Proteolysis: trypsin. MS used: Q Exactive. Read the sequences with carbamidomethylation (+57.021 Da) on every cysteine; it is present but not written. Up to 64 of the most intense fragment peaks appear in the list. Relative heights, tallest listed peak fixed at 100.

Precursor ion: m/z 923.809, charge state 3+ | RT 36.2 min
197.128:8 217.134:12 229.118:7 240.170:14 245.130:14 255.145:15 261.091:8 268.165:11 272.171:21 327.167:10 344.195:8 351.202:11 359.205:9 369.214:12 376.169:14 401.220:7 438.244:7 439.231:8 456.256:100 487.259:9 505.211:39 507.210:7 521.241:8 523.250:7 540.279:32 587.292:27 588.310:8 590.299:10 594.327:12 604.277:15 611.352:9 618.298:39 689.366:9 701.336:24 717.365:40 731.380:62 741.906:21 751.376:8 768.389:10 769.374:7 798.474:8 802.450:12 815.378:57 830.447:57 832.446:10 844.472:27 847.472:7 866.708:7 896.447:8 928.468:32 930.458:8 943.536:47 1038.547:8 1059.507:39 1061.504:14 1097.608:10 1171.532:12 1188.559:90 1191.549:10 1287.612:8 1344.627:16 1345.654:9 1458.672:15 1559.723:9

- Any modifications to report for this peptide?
  No, none to report.

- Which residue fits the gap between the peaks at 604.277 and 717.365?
  The observed gap, 113.088, agrees with the residue mass of leucine or isoleucine (L/I), 113.084.

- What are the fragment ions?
  y2 (272.17); y3 (359.21); y4 (456.26); y5 (587.29); y6 (701.34); y7 (815.38); y8 (928.47); y9 (1059.51); y10 (1188.56); y11 (1287.61); y12 (1344.63); y13 (1458.67); y14 (1559.72); b2 (197.13); b3 (344.20); b5 (604.28); b6 (717.37); b7 (830.45); b8 (943.54); b10 (1097.61); y2-17 (255.15); y4-18 (438.24); y4-17 (439.23); y10-17 (1171.53); a6 (689.37); a7 (802.45); internal PF-28 (217.13); internal VE (229.12); internal PF (245.13); internal ME (261.09); internal IPG (268.17); internal PGIT (369.21); internal PFM (376.17); internal MELI (487.26); internal PFME (505.21); internal FMEL (521.24); internal PGITNG (540.28); internal PFMEL (618.30); internal PFMELI (731.38)

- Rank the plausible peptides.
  {"VPFMELIIPGITNGVEMLNNMPSPR": "99%"}